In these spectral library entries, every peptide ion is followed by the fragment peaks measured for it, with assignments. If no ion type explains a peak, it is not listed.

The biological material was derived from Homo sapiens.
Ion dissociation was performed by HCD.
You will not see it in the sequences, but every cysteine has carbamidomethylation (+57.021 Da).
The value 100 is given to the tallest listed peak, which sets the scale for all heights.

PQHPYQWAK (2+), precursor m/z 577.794
m/z 110.07 intensiteit 52 imm(H), m/z 129.10 intensiteit 19 y1-H2O,
m/z 130.09 intensiteit 7 y1-NH3, m/z 147.11 intensiteit 24 y1,
m/z 159.09 intensiteit 3 imm(W), m/z 198.12 intensiteit 9 a2,
m/z 200.14 intensiteit 5 y2-H2O, m/z 209.09 intensiteit 6 b2-NH3,
m/z 218.15 intensiteit 26 y2, m/z 226.12 intensiteit 61 b2,
m/z 363.18 intensiteit 47 b3, m/z 389.18 intensiteit 5 internal PYQ,
m/z 404.23 intensiteit 7 y3, m/z 532.29 intensiteit 5 y4,
m/z 646.30 intensiteit 6 internal PYQWA, m/z 695.35 intensiteit 8 y5,
m/z 792.41 intensiteit 100 y6, m/z 929.47 intensiteit 47 y7
How sure: 0.99